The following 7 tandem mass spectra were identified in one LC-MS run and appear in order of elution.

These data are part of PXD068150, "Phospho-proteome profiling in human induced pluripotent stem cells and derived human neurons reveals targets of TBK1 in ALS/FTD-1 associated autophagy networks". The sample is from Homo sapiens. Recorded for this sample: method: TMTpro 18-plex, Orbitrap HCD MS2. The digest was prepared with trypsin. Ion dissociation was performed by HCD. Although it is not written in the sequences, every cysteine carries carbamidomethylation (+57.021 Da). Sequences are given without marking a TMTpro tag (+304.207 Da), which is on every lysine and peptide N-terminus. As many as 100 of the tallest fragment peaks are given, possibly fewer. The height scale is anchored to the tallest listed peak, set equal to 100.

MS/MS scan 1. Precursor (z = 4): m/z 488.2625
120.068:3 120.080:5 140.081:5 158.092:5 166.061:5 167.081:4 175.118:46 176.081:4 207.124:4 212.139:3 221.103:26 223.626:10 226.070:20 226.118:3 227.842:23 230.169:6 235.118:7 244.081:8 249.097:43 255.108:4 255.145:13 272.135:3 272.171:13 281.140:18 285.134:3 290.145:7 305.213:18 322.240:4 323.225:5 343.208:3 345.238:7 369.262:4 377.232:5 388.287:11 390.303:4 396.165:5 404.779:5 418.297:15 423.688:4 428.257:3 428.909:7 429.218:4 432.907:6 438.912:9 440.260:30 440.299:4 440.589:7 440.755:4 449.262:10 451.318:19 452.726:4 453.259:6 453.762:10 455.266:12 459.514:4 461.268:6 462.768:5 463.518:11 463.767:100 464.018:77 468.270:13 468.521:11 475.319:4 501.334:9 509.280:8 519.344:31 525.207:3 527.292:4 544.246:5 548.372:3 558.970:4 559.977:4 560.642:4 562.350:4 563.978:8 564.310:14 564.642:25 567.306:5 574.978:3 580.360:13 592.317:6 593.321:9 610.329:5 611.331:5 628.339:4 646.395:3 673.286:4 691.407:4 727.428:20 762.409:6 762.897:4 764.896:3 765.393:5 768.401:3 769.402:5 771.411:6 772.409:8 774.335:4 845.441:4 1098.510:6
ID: KAAS[Phospho]LTEDRDR
How sure: 0.99
Ions assigned: {"y1-NH3+": 158.092, "y1+": 175.118, "y3++": 223.626, "y2-H2O+": 272.135, "y4++": 281.140, "y2+": 290.145, "whole tag": 305.213, "b1++": 369.262, "b2++": 404.779, "y3-NH3+": 429.218, "b3++": 440.299, "y7++": 452.726, "parent-H3PO4++++": 463.767, "parent-H3PO4++++ iso1": 464.018, "y4-NH3+": 544.246, "b7-H3PO4++": 646.395, "y5-NH3+": 673.286, "y6-NH3+": 774.335}

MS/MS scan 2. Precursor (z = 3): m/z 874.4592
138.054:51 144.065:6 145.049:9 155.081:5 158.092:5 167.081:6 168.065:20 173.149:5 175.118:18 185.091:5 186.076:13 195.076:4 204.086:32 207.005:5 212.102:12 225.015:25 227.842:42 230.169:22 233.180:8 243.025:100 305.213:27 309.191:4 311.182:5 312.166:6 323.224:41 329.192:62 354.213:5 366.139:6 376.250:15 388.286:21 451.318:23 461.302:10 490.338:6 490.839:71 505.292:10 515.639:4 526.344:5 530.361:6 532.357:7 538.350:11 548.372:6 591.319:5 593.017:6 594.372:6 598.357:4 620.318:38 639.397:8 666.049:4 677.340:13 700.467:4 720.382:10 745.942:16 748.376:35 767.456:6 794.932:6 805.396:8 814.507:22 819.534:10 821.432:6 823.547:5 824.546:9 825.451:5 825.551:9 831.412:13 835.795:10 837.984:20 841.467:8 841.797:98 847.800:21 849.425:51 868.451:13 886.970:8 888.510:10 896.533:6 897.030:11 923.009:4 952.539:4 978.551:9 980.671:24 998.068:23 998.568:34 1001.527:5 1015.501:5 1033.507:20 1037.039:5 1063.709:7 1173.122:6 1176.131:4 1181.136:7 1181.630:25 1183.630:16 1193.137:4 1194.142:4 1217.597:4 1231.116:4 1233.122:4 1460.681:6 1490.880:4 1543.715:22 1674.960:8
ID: AEDGATPSPSNET[Phospho]PKK
How sure: 0.99
Ions assigned: {"whole tag": 305.213, "b1+": 376.250, "y1+": 451.318, "y3++": 490.839, "b2+": 505.292, "y4-H3PO4++": 532.357, "b3+": 620.318, "b4+": 677.340, "a5+": 720.382, "y8-H3PO4++": 745.942, "b5+": 748.376, "y8++": 794.932, "a6+": 821.432, "b6-H2O+": 831.412, "y10-H3PO4++": 837.984, "parent-H3PO4+++": 841.797, "b6+": 849.425, "parent-H2O+++": 868.451, "y10++": 886.970, "y11-H3PO4++": 888.510, "y13-H3PO4++": 952.539, "y3+": 980.671, "y13++": 1001.527, "b8-H2O+": 1015.501, "b8+": 1033.507, "b15-H3PO4++": 1037.039, "y4-H3PO4+": 1063.709, "b10+": 1217.597, "b12+": 1460.681, "y8-H3PO4+": 1490.880, "b13-H3PO4+": 1543.715, "y10-H3PO4+": 1674.960}

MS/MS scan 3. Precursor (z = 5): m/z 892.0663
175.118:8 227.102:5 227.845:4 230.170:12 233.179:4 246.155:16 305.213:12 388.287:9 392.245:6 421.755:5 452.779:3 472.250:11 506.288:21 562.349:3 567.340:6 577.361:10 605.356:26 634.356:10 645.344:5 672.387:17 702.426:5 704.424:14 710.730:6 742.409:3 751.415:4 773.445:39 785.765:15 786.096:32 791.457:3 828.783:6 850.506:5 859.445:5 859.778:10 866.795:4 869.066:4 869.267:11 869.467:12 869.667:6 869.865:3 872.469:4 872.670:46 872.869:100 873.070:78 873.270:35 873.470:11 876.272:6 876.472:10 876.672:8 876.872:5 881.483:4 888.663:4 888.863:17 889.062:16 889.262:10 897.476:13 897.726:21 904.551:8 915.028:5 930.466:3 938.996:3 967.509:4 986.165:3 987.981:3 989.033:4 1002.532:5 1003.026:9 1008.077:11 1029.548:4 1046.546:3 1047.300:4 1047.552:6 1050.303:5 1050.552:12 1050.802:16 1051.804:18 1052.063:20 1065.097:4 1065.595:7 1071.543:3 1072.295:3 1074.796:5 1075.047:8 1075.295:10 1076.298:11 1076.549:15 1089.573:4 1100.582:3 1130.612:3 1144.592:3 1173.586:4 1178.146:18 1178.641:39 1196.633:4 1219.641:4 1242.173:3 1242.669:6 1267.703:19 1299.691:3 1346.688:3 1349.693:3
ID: SNVVS[Phospho]PTKNEDNGAPENSVEKPHEKPEAR
How sure: 0.85
Could also be: SNVVSPT[Phospho]KNEDNGAPENSVEKPHEKPEAR, 0.15
Ions assigned, taking the likeliest candidate: {"y1+": 175.118, "y2+": 246.155, "whole tag": 305.213, "b1+": 392.245, "y5++": 452.779, "y4+": 472.250, "b2+": 506.288, "y9+++": 567.340, "a3+": 577.361, "b3+": 605.356, "y8++": 634.356, "y12+++": 672.387, "b8-H3PO4++": 702.426, "b4+": 704.424, "b8-H2O++": 742.409, "b8++": 751.415, "b5-H3PO4+": 773.445, "y15+++": 785.765, "y15+++ iso1": 786.096, "y9++": 850.506, "parent-H3PO4^5": 872.469, "b11-H3PO4++": 881.483, "parent-NH3^5": 888.663, "parent-NH3^5 iso1": 888.863, "parent-NH3^5 iso2": 889.062, "parent-NH3^5 iso3": 889.262, "y5+": 904.551, "y10++": 915.028, "b11++": 930.466, "b14-H3PO4++": 1002.532, "b14-H3PO4++ iso1": 1003.026, "y12++": 1008.077, "y13++": 1065.097, "y13++ iso1": 1065.595, "y15++": 1178.146, "y15++ iso1": 1178.641, "y17++": 1242.173, "y17++ iso1": 1242.669, "y8+": 1267.703}

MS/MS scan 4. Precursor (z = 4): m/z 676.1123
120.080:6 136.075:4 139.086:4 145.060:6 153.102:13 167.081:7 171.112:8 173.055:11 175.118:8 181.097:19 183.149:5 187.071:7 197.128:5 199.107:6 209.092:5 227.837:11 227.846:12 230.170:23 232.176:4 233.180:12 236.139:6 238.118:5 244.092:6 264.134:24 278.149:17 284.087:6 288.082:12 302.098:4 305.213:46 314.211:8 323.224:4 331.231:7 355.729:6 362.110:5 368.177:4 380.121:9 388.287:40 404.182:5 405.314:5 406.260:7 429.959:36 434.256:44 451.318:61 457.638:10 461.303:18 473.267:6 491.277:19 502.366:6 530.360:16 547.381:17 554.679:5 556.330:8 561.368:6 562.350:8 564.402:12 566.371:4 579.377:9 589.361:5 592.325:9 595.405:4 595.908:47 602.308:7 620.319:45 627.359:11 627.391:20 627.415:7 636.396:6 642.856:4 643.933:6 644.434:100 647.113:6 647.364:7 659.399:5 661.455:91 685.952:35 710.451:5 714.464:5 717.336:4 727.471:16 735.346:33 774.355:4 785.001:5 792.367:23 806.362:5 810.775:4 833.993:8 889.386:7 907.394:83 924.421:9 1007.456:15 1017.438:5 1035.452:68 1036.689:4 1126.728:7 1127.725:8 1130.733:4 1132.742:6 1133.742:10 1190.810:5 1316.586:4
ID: EGEDGDQPTT[Phospho]PPKPLK
How sure: 0.95
Ions assigned: {"int. DG-CO": 145.060, "int. PT-CO": 171.112, "int. DG": 173.055, "int. PT-H2O": 181.097, "int. GE": 187.071, "int. PT": 199.107, "int. DQ": 244.092, "int. GED-H2O": 284.087, "int. DGD": 288.082, "int. GED": 302.098, "whole tag": 305.213, "y3++": 331.231, "int. PTT[Phospho]-H2O": 362.110, "int. PTT[Phospho]": 380.121, "a1+": 406.260, "y6+++": 429.959, "b1+": 434.256, "y1+": 451.318, "b2-H2O+": 473.267, "b2+": 491.277, "int. PK-CO": 502.366, "int. PK": 530.360, "y4++": 547.381, "y9+++": 556.330, "y2+": 564.402, "a3+": 592.325, "y5++": 595.908, "b3-H2O+": 602.308, "b3+": 620.319, "int. PPK": 627.415, "y6++": 644.434, "y3+": 661.455, "y7-H3PO4++": 685.952, "b4-H2O+": 717.336, "b4+": 735.346, "b5-H2O+": 774.355, "y9-H3PO4++": 785.001, "b5+": 792.367, "y9++": 833.993, "b6-H2O+": 889.386, "b6+": 907.394, "a7+": 1007.456, "b7-H2O+": 1017.438, "b7+": 1035.452, "y5+": 1190.810, "b10-H3PO4+": 1316.586}

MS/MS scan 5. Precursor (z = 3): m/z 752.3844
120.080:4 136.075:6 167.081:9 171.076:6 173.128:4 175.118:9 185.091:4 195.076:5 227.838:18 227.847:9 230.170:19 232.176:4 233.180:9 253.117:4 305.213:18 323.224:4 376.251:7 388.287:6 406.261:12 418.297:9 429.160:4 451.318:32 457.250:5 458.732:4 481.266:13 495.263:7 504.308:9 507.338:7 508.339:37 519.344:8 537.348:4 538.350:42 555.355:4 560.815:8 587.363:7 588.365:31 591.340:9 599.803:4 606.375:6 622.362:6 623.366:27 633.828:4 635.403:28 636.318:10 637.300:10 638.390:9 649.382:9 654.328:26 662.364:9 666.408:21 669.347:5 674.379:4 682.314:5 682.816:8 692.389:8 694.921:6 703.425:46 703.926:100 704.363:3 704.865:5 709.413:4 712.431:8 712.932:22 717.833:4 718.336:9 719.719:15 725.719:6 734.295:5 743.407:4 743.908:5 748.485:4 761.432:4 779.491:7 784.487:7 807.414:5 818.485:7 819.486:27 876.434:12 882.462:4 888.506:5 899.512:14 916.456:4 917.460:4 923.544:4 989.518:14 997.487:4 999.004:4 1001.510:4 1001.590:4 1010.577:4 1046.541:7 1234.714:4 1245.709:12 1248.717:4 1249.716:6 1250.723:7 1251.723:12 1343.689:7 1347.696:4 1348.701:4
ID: AQSTDS[Phospho]LGTSGSLQSK
How sure: 0.99
Ions assigned: {"whole tag": 305.213, "b1+": 376.251, "y1+": 451.318, "b2+": 504.308, "y2+": 538.350, "b3+": 591.340, "y3-NH3+": 649.382, "y3+": 666.408, "b4-H2O+": 674.379, "b4+": 692.389, "parent-H3PO4+++": 719.719, "y4+": 779.491, "b5+": 807.414, "y6+": 923.544, "b7-H3PO4+": 989.518, "y7+": 1010.577, "b8-H3PO4+": 1046.541}

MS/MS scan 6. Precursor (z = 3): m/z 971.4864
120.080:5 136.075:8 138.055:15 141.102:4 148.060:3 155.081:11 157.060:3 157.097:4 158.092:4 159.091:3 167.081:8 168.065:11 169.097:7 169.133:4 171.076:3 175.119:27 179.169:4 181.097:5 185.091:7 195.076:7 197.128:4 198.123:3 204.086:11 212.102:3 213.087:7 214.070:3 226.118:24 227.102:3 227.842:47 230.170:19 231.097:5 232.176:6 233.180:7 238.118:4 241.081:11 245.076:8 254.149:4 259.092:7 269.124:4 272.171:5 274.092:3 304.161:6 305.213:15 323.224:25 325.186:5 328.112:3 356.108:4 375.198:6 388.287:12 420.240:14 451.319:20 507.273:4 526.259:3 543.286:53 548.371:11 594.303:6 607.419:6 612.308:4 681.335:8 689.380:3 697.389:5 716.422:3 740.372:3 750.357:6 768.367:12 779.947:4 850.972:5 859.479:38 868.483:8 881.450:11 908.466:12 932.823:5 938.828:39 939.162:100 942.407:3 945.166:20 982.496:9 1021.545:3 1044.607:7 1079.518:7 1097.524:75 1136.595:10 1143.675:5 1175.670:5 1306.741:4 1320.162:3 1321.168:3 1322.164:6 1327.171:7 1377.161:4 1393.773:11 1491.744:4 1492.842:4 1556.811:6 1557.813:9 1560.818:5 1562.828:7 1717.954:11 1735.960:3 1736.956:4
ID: DSSSSLTDPQVSYVKS[Phospho]PAAER
How sure: 0.99
Ions assigned: {"Y immonium": 136.075, "int. PA-CO": 141.102, "y1-NH3+": 158.092, "int. PA": 169.097, "y1+": 175.119, "int. DP-CO": 185.091, "int. PQ-CO": 198.123, "int. DP": 213.087, "int. PQ": 226.118, "y2+": 304.161, "whole tag": 305.213, "int. PQV": 325.186, "y3+": 375.198, "b1+": 420.240, "b2+": 507.273, "y5-NH3+": 526.259, "y5+": 543.286, "b3+": 594.303, "y6-H3PO4+": 612.308, "b4+": 681.335, "y10-H3PO4++": 697.389, "a5+": 740.372, "b5-H2O+": 750.357, "b5+": 768.367, "y13-H3PO4++": 859.479, "b6+": 881.450, "y13++": 908.466, "parent-H3PO4+++": 938.828, "parent-H3PO4+++ iso1": 939.162, "b7+": 982.496, "y7-H3PO4+": 1044.607, "b8-H2O+": 1079.518, "b8+": 1097.524, "b16-H3PO4++": 1136.595, "y8-H3PO4+": 1143.675, "y9-H3PO4+": 1306.741, "y10-H3PO4+": 1393.773, "y10+": 1491.744, "y11-H3PO4+": 1492.842, "y13-H3PO4+": 1717.954}

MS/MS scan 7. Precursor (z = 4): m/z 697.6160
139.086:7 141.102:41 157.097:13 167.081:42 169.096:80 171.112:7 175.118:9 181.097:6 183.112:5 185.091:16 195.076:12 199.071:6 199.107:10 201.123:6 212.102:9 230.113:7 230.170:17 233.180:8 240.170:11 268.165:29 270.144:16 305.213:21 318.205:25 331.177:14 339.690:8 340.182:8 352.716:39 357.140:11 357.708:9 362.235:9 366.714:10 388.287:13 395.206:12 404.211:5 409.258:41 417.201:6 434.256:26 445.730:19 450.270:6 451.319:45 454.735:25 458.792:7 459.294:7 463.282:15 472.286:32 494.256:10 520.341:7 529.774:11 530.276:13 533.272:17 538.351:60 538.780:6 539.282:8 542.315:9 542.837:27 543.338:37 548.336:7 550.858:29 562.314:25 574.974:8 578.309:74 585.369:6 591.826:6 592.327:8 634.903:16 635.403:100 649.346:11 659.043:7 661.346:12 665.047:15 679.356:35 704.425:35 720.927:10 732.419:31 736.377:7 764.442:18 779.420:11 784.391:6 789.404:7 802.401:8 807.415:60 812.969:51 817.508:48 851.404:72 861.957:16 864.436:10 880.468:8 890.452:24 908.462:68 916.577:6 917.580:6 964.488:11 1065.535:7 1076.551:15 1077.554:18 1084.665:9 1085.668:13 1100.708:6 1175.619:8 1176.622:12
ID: EQSSDLTPSGDVS[Phospho]PVKPLSR
How sure: 0.99
Ions assigned: {"y1+": 175.118, "whole tag": 305.213, "b1+": 434.256, "y4+": 472.286, "y7++": 550.858, "b2+": 562.314, "y13+++": 574.974, "y8-H3PO4++": 585.369, "y9-H3PO4++": 634.903, "b3+": 649.346, "y11-H3PO4++": 720.927, "b4+": 736.377, "y12-H3PO4++": 764.442, "y13-H3PO4++": 812.969, "b5+": 851.404, "y13++": 861.957, "b6+": 964.488, "b7+": 1065.535, "y7+": 1100.708}